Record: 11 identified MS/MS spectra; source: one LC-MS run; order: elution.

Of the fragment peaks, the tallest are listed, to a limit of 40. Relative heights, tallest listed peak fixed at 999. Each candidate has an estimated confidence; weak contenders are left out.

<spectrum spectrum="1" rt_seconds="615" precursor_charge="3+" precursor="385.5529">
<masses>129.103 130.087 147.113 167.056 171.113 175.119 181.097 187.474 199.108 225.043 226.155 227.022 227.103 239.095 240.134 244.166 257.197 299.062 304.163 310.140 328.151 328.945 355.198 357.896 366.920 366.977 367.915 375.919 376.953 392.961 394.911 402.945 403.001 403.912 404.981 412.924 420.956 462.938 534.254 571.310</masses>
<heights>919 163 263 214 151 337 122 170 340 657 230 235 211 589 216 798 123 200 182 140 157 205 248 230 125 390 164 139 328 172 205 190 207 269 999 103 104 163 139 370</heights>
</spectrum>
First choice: TPEKKPTEPK [near certain, 99%]
Modified residues: none
Precursor mass error: +2.2 ppm
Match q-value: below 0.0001
Peak identities:
mz,ion
129.103,y1-H2O+
130.087,y1-NH3+
147.113,y1+
171.113,a2+
181.097,b2-H2O+
199.108,b2+
226.155,y2-H2O+
244.166,y2+
310.140,b3-H2O+
328.151,b3+
355.198,y3-H2O+
571.310,y5+

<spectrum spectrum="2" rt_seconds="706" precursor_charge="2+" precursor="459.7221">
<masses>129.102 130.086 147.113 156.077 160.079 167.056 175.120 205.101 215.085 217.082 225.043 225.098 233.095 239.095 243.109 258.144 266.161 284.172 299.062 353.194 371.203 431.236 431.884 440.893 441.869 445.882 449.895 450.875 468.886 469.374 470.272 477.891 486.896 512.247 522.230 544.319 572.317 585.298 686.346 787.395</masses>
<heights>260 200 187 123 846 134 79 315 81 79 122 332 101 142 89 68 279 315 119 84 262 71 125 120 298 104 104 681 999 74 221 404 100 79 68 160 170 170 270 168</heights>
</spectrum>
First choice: MTTDVSHK [near certain, 99%]
Modified residues: none
Precursor mass error: +2.2 ppm
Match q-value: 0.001
Peak identities:
mz,ion
129.102,y1-H2O+
130.086,y1-NH3+
147.113,y1+
205.101,a2+
215.085,b2-H2O+
233.095,b2+
266.161,y2-H2O+
284.172,y2+
353.194,y3-H2O+
371.203,y3+
470.272,y4+
585.298,y5+
686.346,y6+
787.395,y7+

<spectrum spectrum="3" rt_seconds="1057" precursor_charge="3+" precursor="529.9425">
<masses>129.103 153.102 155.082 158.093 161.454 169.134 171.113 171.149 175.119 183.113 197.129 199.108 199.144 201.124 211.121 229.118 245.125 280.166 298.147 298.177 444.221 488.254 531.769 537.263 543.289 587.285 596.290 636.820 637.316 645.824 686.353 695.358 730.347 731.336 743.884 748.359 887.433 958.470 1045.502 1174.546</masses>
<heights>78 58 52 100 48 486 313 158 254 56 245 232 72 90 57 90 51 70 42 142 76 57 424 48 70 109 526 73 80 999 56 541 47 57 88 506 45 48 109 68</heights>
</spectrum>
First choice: TPVVESARPNSTSSR [near certain, 99%]
Modified residues: none
Precursor mass error: +2.8 ppm
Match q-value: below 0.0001
Peak identities:
mz,ion
158.093,y1-NH3+
169.134,int(PV-CO)
171.113,a2+
171.149,int(VV-CO)
175.119,y1+
197.129,int(PV)
199.108,b2+
199.144,int(VV)
201.124,int(VE-CO)
229.118,int(VE)
245.125,y2-NH3+
280.166,b3-H2O+
298.177,b3+
444.221,y8-NH3++
488.254,y9++
531.769,y10++
537.263,y5+
587.285,y11-H2O++
596.290,y11++
636.820,y12-H2O++
637.316,y12-NH3++
645.824,y12++
686.353,y13-H2O++
695.358,y13++
730.347,y7-H2O+
731.336,y7-NH3+
743.884,y14++
748.359,y7+
887.433,y8-NH3+
958.470,y9-NH3+
1045.502,y10-NH3+
1174.546,y11-NH3+

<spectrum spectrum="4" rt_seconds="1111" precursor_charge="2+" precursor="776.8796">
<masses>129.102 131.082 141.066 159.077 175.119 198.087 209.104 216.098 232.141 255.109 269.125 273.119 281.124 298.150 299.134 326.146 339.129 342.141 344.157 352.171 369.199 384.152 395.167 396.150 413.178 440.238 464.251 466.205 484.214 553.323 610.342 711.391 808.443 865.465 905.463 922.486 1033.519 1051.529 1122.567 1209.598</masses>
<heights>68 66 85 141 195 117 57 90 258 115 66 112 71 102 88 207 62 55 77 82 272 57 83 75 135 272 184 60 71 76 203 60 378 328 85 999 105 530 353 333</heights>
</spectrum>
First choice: GTGGASAEGGPTGLAHGR [near certain, 99%]
Modified residues: none
Precursor mass error: +3.6 ppm
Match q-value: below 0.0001
Peak identities:
mz,ion
131.082,a2+
141.066,b2-H2O+
159.077,b2+
175.119,y1+
198.087,b3-H2O+
209.104,int(AH)
216.098,b3+
232.141,y2+
255.109,b4-H2O+
273.119,b4+
326.146,b5-H2O+
344.157,b5+
352.171,y3-NH3+
369.199,y3+
413.178,b6-H2O+
440.238,y4+
484.214,b7-H2O+
553.323,y5+
610.342,y6+
711.391,y7+
808.443,y8+
865.465,y9+
905.463,y10-NH3+
922.486,y10+
1033.519,y11-H2O+
1051.529,y11+
1122.567,y12+
1209.598,y13+

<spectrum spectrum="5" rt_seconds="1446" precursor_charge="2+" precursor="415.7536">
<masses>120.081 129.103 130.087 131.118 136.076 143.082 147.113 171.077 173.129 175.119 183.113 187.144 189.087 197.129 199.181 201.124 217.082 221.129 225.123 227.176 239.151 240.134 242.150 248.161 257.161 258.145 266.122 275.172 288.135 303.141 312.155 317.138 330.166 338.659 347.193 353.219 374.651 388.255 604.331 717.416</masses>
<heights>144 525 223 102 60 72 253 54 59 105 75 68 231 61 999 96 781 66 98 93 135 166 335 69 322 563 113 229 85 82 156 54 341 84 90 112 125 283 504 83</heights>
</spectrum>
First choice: LISELQK [near certain, 99%]
Modified residues: none
Precursor mass error: +2.1 ppm
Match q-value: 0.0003
Peak identities:
mz,ion
129.103,y1-H2O+
130.087,y1-NH3+
147.113,y1+
199.181,a2+
227.176,b2+
257.161,y2-H2O+
258.145,y2-NH3+
275.172,y2+
312.155,int(ISE-H2O)
330.166,int(ISE)
388.255,y3+
604.331,y5+
717.416,y6+

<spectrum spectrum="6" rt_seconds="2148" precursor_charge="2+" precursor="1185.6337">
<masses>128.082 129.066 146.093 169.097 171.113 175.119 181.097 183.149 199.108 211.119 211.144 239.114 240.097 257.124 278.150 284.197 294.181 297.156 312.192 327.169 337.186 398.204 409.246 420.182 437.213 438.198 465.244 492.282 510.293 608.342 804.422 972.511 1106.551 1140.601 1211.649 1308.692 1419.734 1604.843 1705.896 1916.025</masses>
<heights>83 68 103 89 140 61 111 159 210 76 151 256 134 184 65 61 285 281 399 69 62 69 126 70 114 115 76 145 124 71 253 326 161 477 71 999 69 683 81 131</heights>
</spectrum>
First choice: QQPTPLTPAQPAPAPAPATTTGTR [very likely, 90%]
Modified residues: none
Precursor mass error: +8.0 ppm
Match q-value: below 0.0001
Peak identities:
mz,ion
169.097,int(PA)
171.113,int(PT-CO)
175.119,y1+
181.097,int(PT-H2O)
183.149,int(PL-CO)
199.108,int(PT)
211.144,int(PL)
239.114,b2-H2O+
240.097,b2-NH3+
257.124,b2+
294.181,int(TPL-H2O)
297.156,int(PAQ)
312.192,int(TPL)
327.169,int(QPT)
337.186,int(PAPA)
398.204,int(TPAQ)
409.246,int(PTPL)
437.213,b4-H2O+
438.198,b4-NH3+
465.244,int(PAQPA)
510.293,int(PTPLT)
608.342,int(PLTPAQ)
804.422,y8+
972.511,y10+
1140.601,y12+
1211.649,y13+
1308.692,y14+
1419.734,y15-NH3+
1604.843,y17+
1705.896,y18+
1916.025,y20+

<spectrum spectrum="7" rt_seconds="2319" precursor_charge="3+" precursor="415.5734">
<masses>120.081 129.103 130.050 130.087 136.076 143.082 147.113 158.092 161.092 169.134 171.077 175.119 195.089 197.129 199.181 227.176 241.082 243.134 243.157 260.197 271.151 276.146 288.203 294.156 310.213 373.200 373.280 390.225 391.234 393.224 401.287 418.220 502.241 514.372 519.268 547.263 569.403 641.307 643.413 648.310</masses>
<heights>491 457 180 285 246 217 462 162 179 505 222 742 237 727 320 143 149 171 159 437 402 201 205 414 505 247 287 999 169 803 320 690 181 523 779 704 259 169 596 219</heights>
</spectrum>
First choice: RGGFEEPVLLK [near certain, 99%]
Modified residues: none
Precursor mass error: +4.7 ppm
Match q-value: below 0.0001
Peak identities:
mz,ion
120.081,imm(F)
129.103,y1-H2O+
130.087,y1-NH3+
147.113,y1+
243.157,a3+
260.197,y2+
271.151,b3+
310.213,int(PVL)
373.280,y3+
390.225,a4+
418.220,b4+
519.268,a5+
547.263,b5+
569.403,y5+

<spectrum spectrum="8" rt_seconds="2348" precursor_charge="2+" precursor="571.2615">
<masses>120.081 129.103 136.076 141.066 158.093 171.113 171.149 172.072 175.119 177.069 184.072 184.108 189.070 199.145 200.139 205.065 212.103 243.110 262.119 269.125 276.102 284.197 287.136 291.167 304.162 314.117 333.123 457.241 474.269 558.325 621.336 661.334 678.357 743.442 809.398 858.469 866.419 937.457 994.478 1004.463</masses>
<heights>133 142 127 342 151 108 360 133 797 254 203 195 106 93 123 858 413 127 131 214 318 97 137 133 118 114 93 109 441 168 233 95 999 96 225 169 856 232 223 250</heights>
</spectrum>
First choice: M[Oxidation]GAGMGFGLER [near certain, 99%]
Modified residues: oxidation on M1
Precursor mass error: +2.5 ppm
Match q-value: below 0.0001
Peak identities:
mz,ion
120.081,imm(F)
141.066,b2-CH4SO+
158.093,y1-NH3+
171.113,int(GL)
175.119,y1+
177.069,a2+
189.070,int(GM)
205.065,b2+
212.103,b3-CH4SO+
262.119,int(GFG)
269.125,b4-CH4SO+
276.102,b3+
287.136,y2-NH3+
304.162,y2+
333.123,b4+
457.241,y4-NH3+
474.269,y4+
621.336,y5+
661.334,y6-NH3+
678.357,y6+
809.398,y7+
866.419,y8+
937.457,y9+
994.478,y10+

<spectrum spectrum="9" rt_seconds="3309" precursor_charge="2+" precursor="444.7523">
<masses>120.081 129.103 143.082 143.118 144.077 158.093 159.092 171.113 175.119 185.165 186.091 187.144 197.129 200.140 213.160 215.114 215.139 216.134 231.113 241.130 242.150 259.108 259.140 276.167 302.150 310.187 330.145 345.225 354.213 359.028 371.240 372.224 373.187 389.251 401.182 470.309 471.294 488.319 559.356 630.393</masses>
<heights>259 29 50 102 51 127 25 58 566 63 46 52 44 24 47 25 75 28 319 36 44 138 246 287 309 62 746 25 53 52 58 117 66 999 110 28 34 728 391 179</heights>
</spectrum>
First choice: [Gln->pyro-Glu]-QFAAVLTR [near certain, 99%]
Modified residues: cyclisation to pyroglutamate on the N-terminus
Precursor mass error: +4.0 ppm
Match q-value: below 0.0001
Peak identities:
mz,ion
120.081,imm(F)
143.082,int(AA)
143.118,int(AV-CO)
158.093,y1-NH3+
171.113,int(AV)
175.119,y1+
185.165,int(VL-CO)
187.144,int(LT-CO)
197.129,int(LT-H2O)
213.160,int(VL)
215.139,int(LT)
231.113,a2+
242.150,int(AAV)
259.108,b2+
259.140,y2-NH3+
276.167,y2+
302.150,a3+
330.145,b3+
371.240,y3-H2O+
372.224,y3-NH3+
373.187,a4+
389.251,y3+
401.182,b4+
470.309,y4-H2O+
471.294,y4-NH3+
488.319,y4+
559.356,y5+
630.393,y6+

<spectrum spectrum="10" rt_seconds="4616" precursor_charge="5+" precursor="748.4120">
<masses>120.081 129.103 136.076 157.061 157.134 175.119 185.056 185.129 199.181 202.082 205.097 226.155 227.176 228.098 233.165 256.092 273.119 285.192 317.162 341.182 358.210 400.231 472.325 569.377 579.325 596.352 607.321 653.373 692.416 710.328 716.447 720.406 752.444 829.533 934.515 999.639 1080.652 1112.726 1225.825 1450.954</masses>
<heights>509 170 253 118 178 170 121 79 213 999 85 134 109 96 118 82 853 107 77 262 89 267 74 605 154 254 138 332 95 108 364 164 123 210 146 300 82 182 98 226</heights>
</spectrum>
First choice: SNAIFGMGVLAEHGGHPAQEHFPKLLGLLFPLLAR [very likely, 90%]
Modified residues: none
Precursor mass error: +5.6 ppm
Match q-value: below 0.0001
Peak identities:
mz,ion
120.081,imm(F)
157.134,int(AI-CO)
175.119,y1+
185.056,b2-NH3+
185.129,int(AI)
199.181,int(LL-CO)
202.082,b2+
205.097,int(FG)
226.155,int(PK)
227.176,int(LL)
256.092,b3-NH3+
273.119,b3+
285.192,y5++
472.325,y4+
569.377,y5+
710.328,int(PAQEHF)
716.447,y6+
829.533,y7+
999.639,y9+
1080.652,y19++
1112.726,y10+
1450.954,y13+

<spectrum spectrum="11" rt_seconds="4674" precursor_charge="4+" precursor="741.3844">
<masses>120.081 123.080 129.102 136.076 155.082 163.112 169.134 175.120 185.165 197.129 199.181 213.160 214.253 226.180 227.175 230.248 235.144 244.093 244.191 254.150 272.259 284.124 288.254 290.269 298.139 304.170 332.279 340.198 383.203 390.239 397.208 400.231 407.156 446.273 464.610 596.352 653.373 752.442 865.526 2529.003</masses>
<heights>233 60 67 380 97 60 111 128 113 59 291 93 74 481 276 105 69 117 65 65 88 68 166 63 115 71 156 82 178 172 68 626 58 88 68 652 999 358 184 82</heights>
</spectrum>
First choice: IIYVGSAESEEYDQVLDSVLVGPVPAGR [very likely, 90%]
Modified residues: none
Precursor mass error: +3.8 ppm
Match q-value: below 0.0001
Peak identities:
mz,ion
136.076,imm(Y)
155.082,int(GP)
169.134,int(PV-CO)
175.120,y1+
185.165,int(VL-CO)
197.129,int(PV)
199.181,a2+
213.160,int(VL)
227.175,b2+
244.093,int(DQ)
254.150,int(VGP)
383.203,y4-NH3+
390.239,b3+
400.231,y4+
407.156,int(YDQ)
596.352,y6+
653.373,y7+
752.442,y8+
865.526,y9+

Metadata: Organism(s): Homo sapiens. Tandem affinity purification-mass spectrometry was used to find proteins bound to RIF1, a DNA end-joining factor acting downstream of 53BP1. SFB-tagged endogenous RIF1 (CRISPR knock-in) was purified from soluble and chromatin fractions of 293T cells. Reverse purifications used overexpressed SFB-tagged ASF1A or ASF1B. Experimental condition: strain: HEK293T; material: cells; genotype: overexpression of SFB-tagged ASF1A; treatment: bait: SFB-ASF1A; extract: tandem affinity purification. The digesting enzyme was trypsin. Mass spectrometer Q Exactive HF, fragmentation HCD.